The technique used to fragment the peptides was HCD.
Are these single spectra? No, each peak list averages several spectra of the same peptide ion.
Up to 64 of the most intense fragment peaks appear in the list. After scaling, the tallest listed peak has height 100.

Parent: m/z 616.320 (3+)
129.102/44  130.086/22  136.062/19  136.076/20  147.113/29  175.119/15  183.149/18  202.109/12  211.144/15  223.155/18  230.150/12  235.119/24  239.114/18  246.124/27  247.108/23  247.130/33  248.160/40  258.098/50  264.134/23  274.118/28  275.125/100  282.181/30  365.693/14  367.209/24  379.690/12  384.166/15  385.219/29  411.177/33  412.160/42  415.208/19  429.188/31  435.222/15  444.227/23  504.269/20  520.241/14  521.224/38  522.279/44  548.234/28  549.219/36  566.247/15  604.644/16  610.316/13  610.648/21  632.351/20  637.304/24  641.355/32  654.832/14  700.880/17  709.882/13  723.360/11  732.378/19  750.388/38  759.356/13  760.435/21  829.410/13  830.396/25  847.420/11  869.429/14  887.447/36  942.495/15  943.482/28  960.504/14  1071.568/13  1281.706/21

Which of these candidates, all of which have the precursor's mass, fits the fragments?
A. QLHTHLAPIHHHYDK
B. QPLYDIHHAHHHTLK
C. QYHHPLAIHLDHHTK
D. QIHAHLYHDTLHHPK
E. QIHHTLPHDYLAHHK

C, i.e. QYHHPLAIHLDHHTK. Looking at matched b and y ions, we get 2 for A, 1 for B, 16 for C, 2 for D and 2 for E.

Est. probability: 99%
Marked peaks:
147.11,y1
248.16,y2
385.22,y3
522.28,y4
637.30,y5
750.39,y6
887.45,y7
444.23,y7++
1071.57,y9
1281.71,y11
641.36,y11++
709.88,y12++
429.19,b3
566.25,b4
847.42,b7
960.50,b8
129.10,y1-H2O
130.09,y1-NH3
230.15,y2-H2O
367.21,y3-H2O
504.27,y4-H2O
732.38,y6-H2O
869.43,y7-H2O
435.22,y7-H2O++
632.35,y11-H2O++
700.88,y12-H2O++
274.12,b2-H2O
411.18,b3-H2O
412.16,b3-NH3
548.23,b4-H2O
549.22,b4-NH3
759.36,b6-NH3
379.69,b6-H2O++
829.41,b7-H2O
830.40,b7-NH3
415.21,b7-H2O++
942.50,b8-H2O
943.48,b8-NH3
654.83,b11-NH3++
723.36,b12-NH3++
264.13,a2
610.32,precursor-H2O+++
610.65,precursor-NH3+++
183.15,PL-CO internal
211.14,PL internal
235.12,HP internal
239.11,HT internal
247.13,HH-CO internal
275.13,HH internal
282.18,PLA internal
136.08,imm(Y)